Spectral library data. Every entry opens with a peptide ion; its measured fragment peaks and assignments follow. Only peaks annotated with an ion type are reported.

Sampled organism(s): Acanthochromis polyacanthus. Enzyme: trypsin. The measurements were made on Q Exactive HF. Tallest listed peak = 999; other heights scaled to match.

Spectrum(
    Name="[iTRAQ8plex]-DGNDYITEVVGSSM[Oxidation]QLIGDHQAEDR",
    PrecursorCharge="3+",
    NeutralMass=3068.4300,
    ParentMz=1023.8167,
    mz_values=[101.071, 102.055, 110.072, 136.076, 175.119, 213.087, 231.097, 235.075, 276.101, 290.145, 305.210, 330.165, 363.133, 389.184, 419.187, 420.237, 490.224, 591.300, 601.259, 618.283, 706.327, 755.343, 841.393, 869.391, 927.391, 982.473, 1040.475, 1065.508, 1083.524, 1153.557, 1194.553, 1212.566, 1264.592, 1281.612, 1311.631, 1364.649, 1410.700, 1467.710, 1595.740, 1659.728, 1694.806],
    intensity_values=[34, 184, 147, 497, 629, 136, 262, 72, 102, 388, 42, 81, 105, 38, 144, 449, 285, 100, 34, 228, 794, 831, 43, 832, 999, 640, 513, 218, 136, 218, 117, 581, 66, 113, 384, 37, 258, 72, 168, 42, 41],
    ann=["imm. Q", "imm. E", "imm. H", "imm. Y", "y1", "internal TE-H2O", "internal TE", "internal SM[Oxidation]", "internal M[Oxidation]Q", "y2", "intact tag", "internal TEV", "internal SM[Oxidation]Q", "internal M[Oxidation]QL", "y3", "b1", "y4", "b3", "y5-NH3", "y5", "b4", "y6", "a5", "b5", "y8", "b6", "y9", "b7-H2O", "b7", "y10", "b8-H2O", "b8", "y11-NH3", "y11", "b9", "y12-CH4SO", "b10", "b11", "y15-CH4SO", "y15", "y16-CH4SO"]
)
P(correct): 99%

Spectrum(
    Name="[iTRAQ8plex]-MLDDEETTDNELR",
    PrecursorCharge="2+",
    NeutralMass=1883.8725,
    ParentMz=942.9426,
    mz_values=[104.053, 112.087, 158.092, 175.119, 271.177, 288.203, 305.210, 408.256, 436.250, 514.262, 521.342, 531.288, 549.333, 646.314, 664.361, 747.360, 779.389, 848.411, 908.429, 977.450, 1037.475, 1088.490, 1106.493, 1221.523, 1336.550, 1354.591, 1449.629, 1468.659, 1580.673],
    intensity_values=[68, 76, 146, 744, 80, 582, 358, 259, 999, 76, 77, 845, 211, 75, 353, 71, 279, 178, 82, 189, 138, 71, 344, 318, 253, 136, 327, 88, 587],
    ann=["imm. M", "imm. R-NH3", "y1-NH3", "y1", "y2-NH3", "y2", "intact tag", "a1", "b1", "y4-NH3", "a2", "y4", "b2", "y5", "b3", "y6", "b4", "y7", "b5", "y8", "b6", "y9-H2O", "y9", "y10", "y11", "b9", "y12", "b10", "b11-NH3"]
)
P(correct): 99%

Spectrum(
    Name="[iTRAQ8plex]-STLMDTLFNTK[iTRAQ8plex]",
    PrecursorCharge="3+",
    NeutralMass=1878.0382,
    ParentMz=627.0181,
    mz_values=[104.053, 199.072, 217.080, 247.074, 305.212, 392.245, 451.316, 475.283, 493.289, 552.366, 588.364, 606.375, 649.382, 666.402, 737.409, 796.442, 813.469, 852.437, 935.487, 953.491, 1066.569],
    intensity_values=[728, 122, 78, 260, 343, 143, 999, 212, 405, 644, 101, 985, 351, 522, 372, 84, 518, 695, 693, 555, 86],
    ann=["imm. M", "internal DT-H2O", "internal DT", "internal MD", "intact tag", "b1", "y1", "b2-H2O", "b2", "y2", "b3-H2O", "b3", "y3-NH3", "y3", "b4", "y4-NH3", "y4", "b5", "b6-H2O", "b6", "b7"]
)
P(correct): 99%